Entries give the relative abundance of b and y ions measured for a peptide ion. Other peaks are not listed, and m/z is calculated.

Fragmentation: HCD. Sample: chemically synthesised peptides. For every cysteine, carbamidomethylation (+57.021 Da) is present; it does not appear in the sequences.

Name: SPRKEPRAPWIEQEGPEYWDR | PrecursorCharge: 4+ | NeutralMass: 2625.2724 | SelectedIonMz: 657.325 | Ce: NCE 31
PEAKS
m/z=175.119; ab=27; ann=y1
m/z=290.146; ab=14; ann=y2
m/z=320.148; ab=3; ann=y4^2
m/z=341.193; ab=2; ann=b3
m/z=402.556; ab=8; ann=b10^3
m/z=426.246; ab=2; ann=b7^2
m/z=433.196; ab=65; ann=y6^2
m/z=440.251; ab=3; ann=b11^3
m/z=461.706; ab=15; ann=y7^2
m/z=461.764; ab=2; ann=b8^2
m/z=469.288; ab=1; ann=b4
m/z=476.225; ab=41; ann=y3
m/z=483.265; ab=11; ann=b12^3
m/z=510.291; ab=1; ann=b9^2
m/z=525.951; ab=8; ann=b13^3
m/z=568.965; ab=4; ann=b14^3
m/z=587.973; ab=4; ann=b15^3
m/z=598.331; ab=14; ann=b5
m/z=603.331; ab=67; ann=b10^2
m/z=620.323; ab=3; ann=b16^3
m/z=639.289; ab=56; ann=y4
m/z=659.873; ab=83; ann=b11^2
m/z=724.394; ab=100; ann=b12^2
m/z=768.331; ab=24; ann=y5
m/z=788.423; ab=41; ann=b13^2
m/z=852.944; ab=34; ann=b14^2
m/z=865.384; ab=46; ann=y6
m/z=881.455; ab=44; ann=b15^2
m/z=922.405; ab=44; ann=y7
m/z=994.503; ab=6; ann=b17^2
m/z=1051.448; ab=15; ann=y8
m/z=1179.506; ab=5; ann=y9
m/z=1308.549; ab=2; ann=y10
//

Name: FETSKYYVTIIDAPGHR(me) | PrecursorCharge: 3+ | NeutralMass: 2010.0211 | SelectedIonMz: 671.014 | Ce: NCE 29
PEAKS
m/z=189.135; ab=9; ann=y1
m/z=240.638; ab=20; ann=y4^2
m/z=276.156; ab=12; ann=y5^2
m/z=277.118; ab=20; ann=b2
m/z=326.194; ab=2; ann=y2
m/z=333.670; ab=3; ann=y6^2
m/z=378.166; ab=3; ann=b3
m/z=383.215; ab=6; ann=y3
m/z=390.212; ab=15; ann=y7^2
m/z=446.754; ab=3; ann=y8^2
m/z=460.213; ab=2; ann=b7^2
m/z=480.268; ab=78; ann=y4
m/z=497.277; ab=3; ann=y9^2
m/z=509.748; ab=4; ann=b8^2
m/z=551.305; ab=49; ann=y5
m/z=560.271; ab=11; ann=b9^2
m/z=593.293; ab=5; ann=b5
m/z=616.814; ab=3; ann=b10^2
m/z=666.332; ab=100; ann=y6
m/z=756.356; ab=5; ann=b6
m/z=773.922; ab=2; ann=y13^2
m/z=779.416; ab=58; ann=y7
m/z=817.438; ab=3; ann=y14^2
m/z=843.425; ab=5; ann=b15^2
m/z=867.962; ab=5; ann=y15^2
m/z=892.500; ab=12; ann=y8
m/z=919.420; ab=10; ann=b7
m/z=993.548; ab=10; ann=y9
m/z=1018.488; ab=13; ann=b8
m/z=1092.616; ab=2; ann=y10
m/z=1119.536; ab=26; ann=b9
m/z=1232.620; ab=12; ann=b10
//

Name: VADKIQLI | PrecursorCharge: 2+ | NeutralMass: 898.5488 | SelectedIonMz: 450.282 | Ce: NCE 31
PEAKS
m/z=132.102; ab=100; ann=y1
m/z=171.113; ab=58; ann=b2
m/z=245.186; ab=30; ann=y2
m/z=286.140; ab=10; ann=b3
m/z=328.192; ab=8; ann=b6^2
m/z=373.245; ab=16; ann=y3
m/z=414.235; ab=17; ann=b4
m/z=486.329; ab=6; ann=y4
m/z=527.319; ab=40; ann=b5
m/z=614.424; ab=13; ann=y5
m/z=655.377; ab=76; ann=b6
m/z=729.451; ab=54; ann=y6
m/z=768.461; ab=24; ann=b7
m/z=800.488; ab=72; ann=y7
//

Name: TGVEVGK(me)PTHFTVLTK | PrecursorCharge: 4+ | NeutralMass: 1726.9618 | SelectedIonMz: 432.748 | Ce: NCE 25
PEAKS
m/z=147.113; ab=8; ann=y1
m/z=159.076; ab=16; ann=b2
m/z=248.160; ab=11; ann=y2
m/z=258.145; ab=5; ann=b3
m/z=343.198; ab=1; ann=b7^2
m/z=354.718; ab=2; ann=y6^2
m/z=361.245; ab=6; ann=y3
m/z=387.187; ab=1; ann=b4
m/z=423.248; ab=5; ann=y7^2
m/z=423.559; ab=2; ann=b12^3
m/z=447.934; ab=13; ann=y12^3
m/z=460.313; ab=8; ann=y4
m/z=490.949; ab=34; ann=y13^3
m/z=494.277; ab=1; ann=b14^3
m/z=510.777; ab=2; ann=b10^2
m/z=522.298; ab=8; ann=y9^2
m/z=523.971; ab=44; ann=y14^3
m/z=542.979; ab=100; ann=y15^3
m/z=561.361; ab=19; ann=y5
m/z=584.311; ab=5; ann=b11^2
m/z=621.864; ab=40; ann=y11^2
m/z=634.835; ab=4; ann=b12^2
m/z=671.398; ab=51; ann=y12^2
m/z=684.370; ab=2; ann=b13^2
m/z=708.429; ab=17; ann=y6
m/z=735.919; ab=85; ann=y13^2
m/z=740.912; ab=2; ann=b14^2
m/z=1043.588; ab=6; ann=y9
//

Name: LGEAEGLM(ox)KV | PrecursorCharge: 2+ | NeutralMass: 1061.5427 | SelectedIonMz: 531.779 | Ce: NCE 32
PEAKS
m/z=118.086; ab=3; ann=y1
m/z=171.113; ab=63; ann=b2
m/z=246.181; ab=34; ann=y2
m/z=300.155; ab=43; ann=b3
m/z=346.686; ab=1; ann=y6^2
m/z=371.193; ab=16; ann=b4
m/z=382.205; ab=2; ann=y7^2
m/z=393.217; ab=34; ann=y3
m/z=473.239; ab=2; ann=b9^2
m/z=500.235; ab=4; ann=b5
m/z=506.301; ab=8; ann=y4
m/z=557.257; ab=7; ann=b6
m/z=563.322; ab=58; ann=y5
m/z=670.341; ab=3; ann=b7
m/z=692.365; ab=39; ann=y6
m/z=763.402; ab=61; ann=y7
m/z=817.376; ab=3; ann=b8
m/z=892.444; ab=26; ann=y8
m/z=945.471; ab=1; ann=b9
m/z=949.466; ab=100; ann=y9
//

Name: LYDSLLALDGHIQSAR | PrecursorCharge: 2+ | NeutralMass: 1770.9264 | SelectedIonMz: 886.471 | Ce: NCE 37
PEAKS
m/z=175.119; ab=13; ann=y1
m/z=246.156; ab=4; ann=y2
m/z=277.155; ab=20; ann=b2
m/z=333.188; ab=10; ann=y3
m/z=392.182; ab=17; ann=b3
m/z=442.223; ab=6; ann=y8^2
m/z=461.247; ab=10; ann=y4
m/z=479.214; ab=12; ann=b4
m/z=534.283; ab=5; ann=y10^2
m/z=574.331; ab=13; ann=y5
m/z=590.825; ab=3; ann=y11^2
m/z=711.390; ab=11; ann=y6
m/z=768.411; ab=100; ann=y7
m/z=883.438; ab=38; ann=y8
m/z=996.522; ab=40; ann=y9
m/z=1067.559; ab=61; ann=y10
m/z=1180.643; ab=41; ann=y11
m/z=1293.727; ab=7; ann=y12
m/z=1380.759; ab=8; ann=y13
m/z=1495.786; ab=6; ann=y14
//